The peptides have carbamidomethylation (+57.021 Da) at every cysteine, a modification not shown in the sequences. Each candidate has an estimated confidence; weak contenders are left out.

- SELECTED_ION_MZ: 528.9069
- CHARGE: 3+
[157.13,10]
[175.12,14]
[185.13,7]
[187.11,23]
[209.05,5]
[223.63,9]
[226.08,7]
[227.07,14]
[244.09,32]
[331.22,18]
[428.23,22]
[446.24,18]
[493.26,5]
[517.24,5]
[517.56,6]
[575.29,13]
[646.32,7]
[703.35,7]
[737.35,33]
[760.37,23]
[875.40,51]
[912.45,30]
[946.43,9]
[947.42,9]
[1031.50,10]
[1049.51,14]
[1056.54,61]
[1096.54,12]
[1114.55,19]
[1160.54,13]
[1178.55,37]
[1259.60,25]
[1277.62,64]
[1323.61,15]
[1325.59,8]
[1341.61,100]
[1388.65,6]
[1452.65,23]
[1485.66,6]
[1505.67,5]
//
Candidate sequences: {"DQYEQM(ox)AEKN(deam)RR": "98%"}
Modifications: oxidation on M6 and deamidation on N10
Calculated monoisotopic mass: 1583.6998 Da
Cleavages seen: 6 of 11
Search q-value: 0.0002
Protein: Keratin, type I cytoskeletal 16 (KRT16, P08779)
Position in protein: 291-302
Organism: Homo sapiens
Order not fixed by the main ion series: D1-Q2, Q5-K9
Ions assigned: y1 (175.12), y3++ (223.63), b2-H2O (226.08), b2-NH3 (227.07), b2 (244.09), y2 (331.22), y3-H2O (428.23), y3 (446.24), y8-H2O (1031.50), y8 (1049.51), y9-CH4SO (1114.55), y9-H2O (1160.54), y9 (1178.55), y10-CH4SO (1277.62), y10-H2O (1323.61), y10 (1341.61), y11-NH3 (1452.65)

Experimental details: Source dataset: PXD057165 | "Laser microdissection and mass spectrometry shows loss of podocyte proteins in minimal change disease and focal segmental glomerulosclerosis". The specimen is from Homo sapiens. Recorded for this sample: material: kidney glomeruli (laser-microdissected, FFPE biopsy); clinical group: control (time zero kidney transplant). Digestion enzyme: trypsin. Acquired on Q Exactive.